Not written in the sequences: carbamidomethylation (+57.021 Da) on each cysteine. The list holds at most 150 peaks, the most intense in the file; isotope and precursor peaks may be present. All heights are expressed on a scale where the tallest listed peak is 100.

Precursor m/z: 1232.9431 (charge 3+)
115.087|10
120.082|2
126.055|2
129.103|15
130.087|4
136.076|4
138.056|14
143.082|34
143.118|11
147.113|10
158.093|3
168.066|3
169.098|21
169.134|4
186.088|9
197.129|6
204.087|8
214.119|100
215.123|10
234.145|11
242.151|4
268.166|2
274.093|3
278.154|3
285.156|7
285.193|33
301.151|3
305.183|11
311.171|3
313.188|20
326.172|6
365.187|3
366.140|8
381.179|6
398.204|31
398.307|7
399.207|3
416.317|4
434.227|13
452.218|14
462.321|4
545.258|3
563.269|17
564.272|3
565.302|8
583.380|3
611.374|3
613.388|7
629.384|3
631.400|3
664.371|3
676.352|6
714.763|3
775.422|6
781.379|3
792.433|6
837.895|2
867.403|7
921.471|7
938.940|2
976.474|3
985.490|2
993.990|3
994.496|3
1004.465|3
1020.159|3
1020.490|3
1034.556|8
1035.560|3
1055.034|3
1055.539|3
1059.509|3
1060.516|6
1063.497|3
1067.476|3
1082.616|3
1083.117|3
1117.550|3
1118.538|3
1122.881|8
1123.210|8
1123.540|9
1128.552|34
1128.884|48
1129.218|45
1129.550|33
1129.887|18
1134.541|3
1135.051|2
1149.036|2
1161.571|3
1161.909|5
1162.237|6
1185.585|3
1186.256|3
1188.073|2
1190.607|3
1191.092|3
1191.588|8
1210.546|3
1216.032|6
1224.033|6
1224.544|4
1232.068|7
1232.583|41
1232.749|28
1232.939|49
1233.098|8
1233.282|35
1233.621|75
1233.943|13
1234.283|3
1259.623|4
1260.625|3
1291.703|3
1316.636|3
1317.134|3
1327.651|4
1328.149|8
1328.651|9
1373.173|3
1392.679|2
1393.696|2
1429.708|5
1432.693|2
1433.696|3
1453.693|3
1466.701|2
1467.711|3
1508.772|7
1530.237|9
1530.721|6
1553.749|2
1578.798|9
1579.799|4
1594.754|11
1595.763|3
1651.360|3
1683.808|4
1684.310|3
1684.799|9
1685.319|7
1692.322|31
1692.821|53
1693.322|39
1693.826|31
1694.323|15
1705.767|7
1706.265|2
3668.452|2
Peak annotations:
* 147.113 = y1 +K
* 278.154 = y2 +M
* 365.187 = y3 +S
* 452.218 = y4 +S
* 565.302 = y5 +L
* 664.371 = y6 +V
* 792.433 = y7 +Q
* 921.471 = y8 +E
* 1034.556 = y9 +L
* 1291.703 = y11 +EK
* 1578.798 = y14 +ASE
* 976.474 = y17 2+ +QNM
* 1327.651 = y23 2+
* 1692.322 = y29 2+
* 143.082 = b2 +AA
* 214.119 = b3 +A
* 313.188 = b4 +V
* 1316.636 = b12
* 993.990 = b18 2+
* 1059.509 = b19 2+ +M
* 129.103 = y1-H2O
* 130.087 = y1-NH3
* 1683.808 = y29-NH3 2+
* 1161.571 = b11-H2O
* 115.087 = a2
* 285.193 = a4
* 242.151 = int. AAV
* 268.166 = int. AVP
* 326.172 = int. PVE
* 120.082 = imm(F)
* 215.123 = b3 isotope
* 994.496 = b18 2+ isotope
* 1035.560 = y9 isotope
* 1328.149 = y23 2+ isotope
* 1328.651 = y23 2+ 2nd isotope
* 1579.799 = y14 isotope
* 1684.310 = y29-NH3 2+ isotope
* 1684.799 = y29-NH3 2+ 2nd isotope
* 1692.821 = y29 2+ isotope
* 1693.322 = y29 2+ 2nd isotope
* 1693.826 = y29 2+ 3rd isotope
Candidate peptides:
1. AAAVPVEFQEHHLSEVQNMASEEKLEQVLSSMK at M+1, probable
Modifications: none; Elemental formula: C159H255N43O54S2; Theoretical neutral mass: 3694.7971 Da; Matched intensity: 36%; Backbone bonds with an ion: 18 of 32; Species: Homo sapiens

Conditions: The specimen is from Homo sapiens. Protease for the digest: trypsin. Method used for fragmentation: HCD.